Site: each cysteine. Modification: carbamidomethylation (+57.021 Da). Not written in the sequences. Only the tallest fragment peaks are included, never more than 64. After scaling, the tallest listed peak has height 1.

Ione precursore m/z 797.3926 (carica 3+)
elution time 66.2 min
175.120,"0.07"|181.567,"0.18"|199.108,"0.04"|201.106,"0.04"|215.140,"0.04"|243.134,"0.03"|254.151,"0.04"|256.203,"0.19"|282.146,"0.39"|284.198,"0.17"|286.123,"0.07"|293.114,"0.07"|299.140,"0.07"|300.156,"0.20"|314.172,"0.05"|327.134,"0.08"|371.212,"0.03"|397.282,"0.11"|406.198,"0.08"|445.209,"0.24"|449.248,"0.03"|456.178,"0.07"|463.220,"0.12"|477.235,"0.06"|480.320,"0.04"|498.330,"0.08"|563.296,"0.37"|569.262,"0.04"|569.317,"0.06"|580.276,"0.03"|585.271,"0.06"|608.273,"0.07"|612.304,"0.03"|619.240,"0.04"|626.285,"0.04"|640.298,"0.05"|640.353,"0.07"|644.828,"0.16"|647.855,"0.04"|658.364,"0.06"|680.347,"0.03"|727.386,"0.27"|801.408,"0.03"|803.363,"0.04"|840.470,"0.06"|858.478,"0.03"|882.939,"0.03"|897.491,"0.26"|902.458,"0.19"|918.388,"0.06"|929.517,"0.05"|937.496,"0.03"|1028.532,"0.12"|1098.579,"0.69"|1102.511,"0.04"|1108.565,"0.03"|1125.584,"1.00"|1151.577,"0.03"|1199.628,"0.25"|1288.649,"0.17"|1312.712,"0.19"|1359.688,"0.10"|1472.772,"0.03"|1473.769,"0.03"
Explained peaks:
| m/z | ion |
|---|---|
| 175.120 | y1+ +R |
| 569.317 | y4+ +SHK(ac) |
| 640.353 | y5+ +A |
| 727.386 | y6+ +S |
| 840.470 | y7+ +I |
| 897.491 | y8+ +G |
| 449.248 | y8++ |
| 1028.532 | y9+ +M |
| 1125.584 | y10+ +P |
| 563.296 | y10++ |
| 1288.649 | y11+ +Y |
| 644.828 | y11++ |
| 1359.688 | y12+ +A |
| 680.347 | y12++ |
| 1472.772 | y13+ +L |
| 801.408 | y14++ +E |
| 882.939 | y15++ +Y |
| 300.156 | b2+ +EK(ac) |
| 463.220 | b3+ +Y |
| 626.285 | b4+ +Y |
| 918.388 | b6+ +YE |
| 1102.511 | b8+ +LA |
| 1108.565 | y10-NH3+ |
| 282.146 | b2-H2O+ |
| 445.209 | b3-H2O+ |
| 608.273 | b4-H2O+ |
| 215.140 | int(EL-CO) |
| 243.134 | int(EL) |
| 286.123 | int(PMG) |
| 293.114 | int(YE) |
| 299.140 | int(YY-CO) |
| 314.172 | int(ELA) |
| 327.134 | int(YY) |
| 406.198 | int(YEL) |
| 456.178 | int(YYE) |
| 477.235 | int(YELA) |
| 569.262 | int(YYEL) |
| 619.240 | int(YYYE) |
| 1473.769 | y13+ isotope |
Candidates, best first:
* EK(ac)YYYELAYPMGISASHK(ac)R (90%)
Theoretical neutral mass: 2389.1413 Da | Share of listed intensity explained: 64% | Bonds covered: 15 of 18 | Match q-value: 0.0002 | Observed mass: 2389.156 Da

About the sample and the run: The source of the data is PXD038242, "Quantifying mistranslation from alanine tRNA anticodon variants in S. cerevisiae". The sample derives from Saccharomyces cerevisiae. The study measures how much alanine is wrongly incorporated into yeast proteins when cells express one of 57 alanine tRNAs with altered anticodons. Each strain carries a single-copy plasmid with one tRNA variant under doxycycline induction, and the proteome is analysed by LC-MS/MS to detect substitutions of the codon-specified amino acid by alanine. Conditions of this sample: material: cells; medium: medium lacking leucine and uracil. The protease used was trypsin. Acquired on Orbitrap Eclipse with HCD.